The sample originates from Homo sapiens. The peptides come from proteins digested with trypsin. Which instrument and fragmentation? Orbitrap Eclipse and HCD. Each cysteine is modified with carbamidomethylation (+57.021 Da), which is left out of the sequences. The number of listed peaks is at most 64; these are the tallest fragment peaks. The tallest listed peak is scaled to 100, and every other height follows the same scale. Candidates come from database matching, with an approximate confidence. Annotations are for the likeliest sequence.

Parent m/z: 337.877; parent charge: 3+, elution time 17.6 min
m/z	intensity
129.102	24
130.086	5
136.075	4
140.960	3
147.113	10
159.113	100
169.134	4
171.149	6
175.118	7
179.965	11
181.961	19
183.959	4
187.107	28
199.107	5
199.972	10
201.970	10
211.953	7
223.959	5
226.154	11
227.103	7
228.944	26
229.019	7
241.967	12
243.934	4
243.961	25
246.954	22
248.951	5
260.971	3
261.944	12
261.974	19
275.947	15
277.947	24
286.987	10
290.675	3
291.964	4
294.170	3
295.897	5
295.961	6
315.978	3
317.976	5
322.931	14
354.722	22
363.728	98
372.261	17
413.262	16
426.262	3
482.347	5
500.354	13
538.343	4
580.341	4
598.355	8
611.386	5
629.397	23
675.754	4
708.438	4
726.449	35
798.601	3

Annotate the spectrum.
147.113 → y1
372.261 → y3
500.354 → y4
629.397 → y5
726.449 → y6
363.728 → y6++
413.262 → y7++
187.107 → b2
129.102 → y1-H2O
130.086 → y1-NH3
482.347 → y4-H2O
611.386 → y5-H2O
708.438 → y6-H2O
354.722 → y6-H2O++
159.113 → a2
199.107 → int(PE-CO)
226.154 → int(KP)
227.103 → int(PE)
580.341 → int(PEKPK)

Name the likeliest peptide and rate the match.
#1 SVVPEKPKK, probability 99%

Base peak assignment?
Assignment for m/z 159.113: a2, i.e. the first 2 residues (SV), charge 1+, minus CO.

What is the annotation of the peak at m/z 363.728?
Peak at m/z 363.728, assigned y6++: the last 6 residues (PEKPKK), charge 2+.

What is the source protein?
Gamma-aminobutyric acid receptor subunit alpha-1 (GABRA1, P14867), residues 348 to 356.